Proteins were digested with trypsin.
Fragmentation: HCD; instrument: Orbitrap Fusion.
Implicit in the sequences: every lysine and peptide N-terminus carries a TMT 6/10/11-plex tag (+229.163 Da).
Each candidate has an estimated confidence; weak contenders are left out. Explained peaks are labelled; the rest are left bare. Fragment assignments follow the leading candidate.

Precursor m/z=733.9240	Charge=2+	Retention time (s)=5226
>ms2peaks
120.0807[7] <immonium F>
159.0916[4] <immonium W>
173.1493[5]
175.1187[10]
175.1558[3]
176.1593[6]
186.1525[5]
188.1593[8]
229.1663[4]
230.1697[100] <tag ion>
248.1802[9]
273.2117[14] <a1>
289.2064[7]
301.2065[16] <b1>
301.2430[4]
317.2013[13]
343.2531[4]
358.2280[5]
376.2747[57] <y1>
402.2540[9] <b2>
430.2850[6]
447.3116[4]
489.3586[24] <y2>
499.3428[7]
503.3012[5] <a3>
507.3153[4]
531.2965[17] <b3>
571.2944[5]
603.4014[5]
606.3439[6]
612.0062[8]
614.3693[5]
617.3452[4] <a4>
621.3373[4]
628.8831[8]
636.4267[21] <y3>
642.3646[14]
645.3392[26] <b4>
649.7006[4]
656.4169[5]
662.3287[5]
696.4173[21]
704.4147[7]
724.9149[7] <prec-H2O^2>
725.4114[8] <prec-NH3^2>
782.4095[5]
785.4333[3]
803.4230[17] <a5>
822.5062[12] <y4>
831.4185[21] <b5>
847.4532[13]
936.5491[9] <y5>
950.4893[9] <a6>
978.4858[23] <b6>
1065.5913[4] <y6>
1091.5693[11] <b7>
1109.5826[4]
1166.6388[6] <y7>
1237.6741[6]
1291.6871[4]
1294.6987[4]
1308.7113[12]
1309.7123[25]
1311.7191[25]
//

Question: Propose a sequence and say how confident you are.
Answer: ATENWFIK (99%)

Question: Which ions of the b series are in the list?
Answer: b1, b2, b3, b4, b5, b6 and b7.

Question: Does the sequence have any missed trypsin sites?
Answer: No, none.